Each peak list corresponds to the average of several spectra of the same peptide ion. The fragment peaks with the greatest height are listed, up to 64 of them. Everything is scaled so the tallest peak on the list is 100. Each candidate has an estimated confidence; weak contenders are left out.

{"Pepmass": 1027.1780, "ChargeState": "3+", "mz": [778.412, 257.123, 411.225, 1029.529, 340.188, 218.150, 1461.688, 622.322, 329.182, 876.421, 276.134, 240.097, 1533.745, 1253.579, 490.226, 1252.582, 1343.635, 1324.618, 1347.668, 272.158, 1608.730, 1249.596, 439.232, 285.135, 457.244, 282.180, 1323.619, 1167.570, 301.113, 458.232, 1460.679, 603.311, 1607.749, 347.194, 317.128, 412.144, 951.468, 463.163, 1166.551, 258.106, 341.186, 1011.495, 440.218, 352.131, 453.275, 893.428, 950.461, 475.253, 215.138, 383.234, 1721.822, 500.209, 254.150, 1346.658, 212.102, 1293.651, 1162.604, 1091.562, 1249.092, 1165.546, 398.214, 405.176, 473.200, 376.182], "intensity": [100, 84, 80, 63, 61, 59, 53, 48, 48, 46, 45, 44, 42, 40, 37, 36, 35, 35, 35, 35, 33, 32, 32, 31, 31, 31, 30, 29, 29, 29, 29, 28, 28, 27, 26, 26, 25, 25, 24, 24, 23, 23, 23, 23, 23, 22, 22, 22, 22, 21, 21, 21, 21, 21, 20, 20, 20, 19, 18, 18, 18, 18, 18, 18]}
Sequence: MPYETVFRAPLEIADGQATISWLNNDK
Conf.: low, 60%
Close rivals: none of these (low, 40%)
Fragment assignments: 376.182 y3; 473.200 y4-NH3; 490.226 y4; 603.311 y5; 876.421 y7; 951.468 b17-NH3++; 1346.658 y12; 1461.688 y13

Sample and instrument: Biological source: Escherichia coli. The method of fragmentation was HCD.